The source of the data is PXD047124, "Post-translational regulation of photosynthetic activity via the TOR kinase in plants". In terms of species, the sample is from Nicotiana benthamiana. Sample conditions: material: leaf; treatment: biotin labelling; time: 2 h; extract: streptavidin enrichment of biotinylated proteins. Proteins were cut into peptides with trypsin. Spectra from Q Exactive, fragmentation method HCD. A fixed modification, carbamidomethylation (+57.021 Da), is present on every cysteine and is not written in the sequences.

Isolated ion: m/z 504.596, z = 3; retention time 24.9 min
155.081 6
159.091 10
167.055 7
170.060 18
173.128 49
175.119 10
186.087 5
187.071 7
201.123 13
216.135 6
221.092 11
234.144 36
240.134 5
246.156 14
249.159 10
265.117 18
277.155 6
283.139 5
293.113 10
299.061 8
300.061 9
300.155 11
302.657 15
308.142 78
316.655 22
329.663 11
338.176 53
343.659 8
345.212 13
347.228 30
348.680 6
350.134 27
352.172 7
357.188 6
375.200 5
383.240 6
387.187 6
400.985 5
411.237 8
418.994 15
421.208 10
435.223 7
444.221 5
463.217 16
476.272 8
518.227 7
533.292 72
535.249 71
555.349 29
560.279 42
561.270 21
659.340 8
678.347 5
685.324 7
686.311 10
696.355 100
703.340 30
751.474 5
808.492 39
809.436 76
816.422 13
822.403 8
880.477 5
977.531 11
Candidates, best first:
1. YEKNPALYGELSK | 0.99
Modified residues: none
Molecular formula: C69H106N16O22
Explained intensity: 68%
Bonds covered: 10 of 12
Measured neutral mass: 1510.766 Da
Explained peaks: y(2) 234.144, y(3) 347.228, y(4) 476.272, y(5) 533.292, y(6) 696.355, y(6)^2 348.680, y(7) 809.436, y(8) 880.477, y(9) 977.531, b(2) 293.113, b(3) 421.208, b(4) 535.249, b(5)^2 316.655, b(6) 703.340, b(6)^2 352.172, b(7) 816.422, y(2)-H2O 216.135, y(6)-H2O 678.347, b(4)-NH3 518.227, b(5)-NH3^2 308.142, b(6)-H2O 685.324, b(6)-NH3 686.311, b(6)-NH3^2 343.659, a(2) 265.117, internal LS-CO 173.128, internal GE 187.071, internal LS 201.123, internal YG 221.092, internal LY-CO 249.159, internal LY 277.155, internal NPA 283.139, internal GEL 300.155, internal YGE 350.134, internal GELS 387.187, internal KNPA 411.237, internal LYGE 463.217